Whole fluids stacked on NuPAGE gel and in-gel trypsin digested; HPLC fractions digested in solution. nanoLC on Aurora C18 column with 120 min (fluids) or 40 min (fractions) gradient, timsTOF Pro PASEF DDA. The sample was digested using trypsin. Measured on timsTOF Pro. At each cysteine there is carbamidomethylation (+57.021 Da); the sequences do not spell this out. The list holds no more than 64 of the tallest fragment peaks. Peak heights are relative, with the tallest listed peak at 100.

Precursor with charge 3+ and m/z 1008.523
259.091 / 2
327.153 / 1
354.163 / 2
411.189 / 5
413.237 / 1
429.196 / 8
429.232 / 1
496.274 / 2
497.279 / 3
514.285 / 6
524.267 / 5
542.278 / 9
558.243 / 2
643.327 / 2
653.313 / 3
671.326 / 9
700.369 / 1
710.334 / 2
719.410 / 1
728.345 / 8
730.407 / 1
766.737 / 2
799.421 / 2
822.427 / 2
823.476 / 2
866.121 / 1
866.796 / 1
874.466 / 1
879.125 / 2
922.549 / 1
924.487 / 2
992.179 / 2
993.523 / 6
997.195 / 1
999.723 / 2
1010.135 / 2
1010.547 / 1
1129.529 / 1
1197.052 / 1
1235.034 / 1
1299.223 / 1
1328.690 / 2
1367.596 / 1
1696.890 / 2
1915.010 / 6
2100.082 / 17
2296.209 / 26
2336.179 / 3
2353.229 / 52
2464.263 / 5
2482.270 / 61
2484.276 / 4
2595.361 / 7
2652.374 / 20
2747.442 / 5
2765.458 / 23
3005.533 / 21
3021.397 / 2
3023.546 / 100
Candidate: EELGIEGPVNAAFVCAGHHIVHIIQGQK [99%]
Theoretical neutral mass: 3022.5447 Da
Bonds covered: 14 of 27
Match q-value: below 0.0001
Protein match: Hemopexin (hpxb, A0A1S3MVQ2)
Peak annotations:
| m/z | ion |
|---|---|
| 3023.55 | precursor |
| 2482.27 | y23 |
| 2353.23 | y22 |
| 2296.21 | y21 |
| 2765.46 | y26 |
| 2652.37 | y25 |
| 2100.08 | y19 |
| 671.33 | b6 |
| 542.28 | b5 |
| 429.20 | b4 |
| 728.35 | b7 |
| 2595.36 | y24 |
| 993.52 | y18^2 |
| 514.29 | a5 |
| 1915.01 | y17 |
| 2464.26 | y23-H2O |
| 524.27 | b5-H2O |
| 2747.44 | y26-H2O |
| 411.19 | b4-H2O |
| 2336.18 | y22-NH3 |
| 653.31 | b6-H2O |
| 799.42 | y14^2 |
| 643.33 | a6 |
| 354.16 | b3-H2O |
| 1696.89 | y15 |
| 710.33 | b7-H2O |
| 823.48 | y7 |
| 259.09 | b2 |
| 413.24 | internal ELGI |
| 922.55 | y8 |
| 719.41 | y13^2 |